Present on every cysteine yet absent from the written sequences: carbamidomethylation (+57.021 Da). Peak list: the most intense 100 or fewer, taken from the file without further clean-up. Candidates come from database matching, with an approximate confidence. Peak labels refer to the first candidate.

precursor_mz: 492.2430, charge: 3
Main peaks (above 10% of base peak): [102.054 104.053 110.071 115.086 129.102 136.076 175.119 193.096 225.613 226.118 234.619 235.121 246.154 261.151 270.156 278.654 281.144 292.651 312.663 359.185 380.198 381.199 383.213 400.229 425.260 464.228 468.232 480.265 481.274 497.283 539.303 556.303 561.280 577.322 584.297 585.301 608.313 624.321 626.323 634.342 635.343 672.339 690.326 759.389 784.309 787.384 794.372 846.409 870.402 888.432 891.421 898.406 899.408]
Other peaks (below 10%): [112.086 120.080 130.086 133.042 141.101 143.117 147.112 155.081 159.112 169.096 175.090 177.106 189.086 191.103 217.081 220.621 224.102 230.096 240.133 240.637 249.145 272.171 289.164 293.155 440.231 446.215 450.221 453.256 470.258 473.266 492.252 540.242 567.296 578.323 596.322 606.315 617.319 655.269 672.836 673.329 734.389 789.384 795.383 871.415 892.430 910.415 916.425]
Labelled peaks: 175.119 (y1 +R); 246.154 (y2 +A); 383.213 (y3 +H); 480.265 (y4 +P); 240.637 (y4++); 577.322 (y5 +P); 289.164 (y5++); 634.342 (y6 +G); 794.372 (y7 +C); 891.421 (y8 +P); 446.215 (y8++); 672.339 (y12++); 359.185 (b3 +MAR); 584.297 (b5 +PQ); 292.651 (b5++); 898.406 (b8 +PCG); 617.319 (y6-NH3); 175.090 (a2); 556.303 (a5); 870.402 (a8); 453.256 (int ARPQ); 104.053 (immonium M); 110.071 (immonium H); 112.086 (immonium R-NH3); 133.042 (immonium C(cam)); 293.155 (b5++ M+1); 578.323 (y5 M+1); 585.301 (b5 M+1); 635.343 (y6 M+1); 672.836 (y12++ M+1); 892.430 (y8 M+1); 899.408 (b8 M+1)
Best match: MARPQPCGPPHAR
Probability: 99%
Could also be: n/a
PTMs: only the fixed ones
Molecular formula: C61H99N23O16S2
Measured neutral mass: 1473.707 Da

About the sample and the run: Fragmentation technique: HCD. No biological sample was used; the peptides were synthesised.